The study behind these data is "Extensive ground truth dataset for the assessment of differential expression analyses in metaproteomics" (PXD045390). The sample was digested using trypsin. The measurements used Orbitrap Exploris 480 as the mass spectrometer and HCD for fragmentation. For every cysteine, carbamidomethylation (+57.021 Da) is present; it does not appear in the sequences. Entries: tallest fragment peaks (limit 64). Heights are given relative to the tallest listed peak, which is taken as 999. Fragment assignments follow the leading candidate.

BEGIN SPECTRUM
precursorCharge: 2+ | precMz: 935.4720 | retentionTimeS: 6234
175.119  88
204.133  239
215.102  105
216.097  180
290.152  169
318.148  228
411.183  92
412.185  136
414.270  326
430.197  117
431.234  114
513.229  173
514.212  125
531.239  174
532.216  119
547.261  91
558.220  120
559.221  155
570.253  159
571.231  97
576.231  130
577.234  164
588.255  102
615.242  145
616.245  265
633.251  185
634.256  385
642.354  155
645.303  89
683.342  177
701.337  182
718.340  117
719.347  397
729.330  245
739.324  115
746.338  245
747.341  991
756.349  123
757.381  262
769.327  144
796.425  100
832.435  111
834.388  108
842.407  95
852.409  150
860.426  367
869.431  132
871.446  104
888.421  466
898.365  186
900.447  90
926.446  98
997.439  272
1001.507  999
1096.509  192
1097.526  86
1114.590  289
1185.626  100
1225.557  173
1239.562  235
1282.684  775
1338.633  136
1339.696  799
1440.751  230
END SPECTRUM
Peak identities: 204.133: y2; 215.102: b2; 216.097: int TN; 412.185: b4-H2O; 414.270: y4; 430.197: b4; 513.229: b5-H2O; 514.212: b5-NH3; 531.239: b5; 570.253: b6-H2O; 571.231: b6-NH3; 588.255: b6; 642.354: y6; 739.324: b8-NH3; 756.349: b8; 757.381: y7; 852.409: b9-NH3; 869.431: b9; 888.421: y8; 1001.507: y9; 1114.590: y10; 1185.626: y11; 1282.684: y12; 1339.696: y13; 1440.751: y14
Ranked matches: {"VDTNTGPAILMDNNPLGK": 0.99}
Elemental formula: C79H132N22O28S
Theoretical neutral mass: 1868.9302 Da
Mass error: -0.4 ppm
Explained intensity: 47%
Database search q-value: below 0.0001
Species: Rhizobium johnstonii
Observed mass: 1868.929 Da
Residues whose order the peaks leave open: V1-D2, T3-N4, P15-L16, G17-K18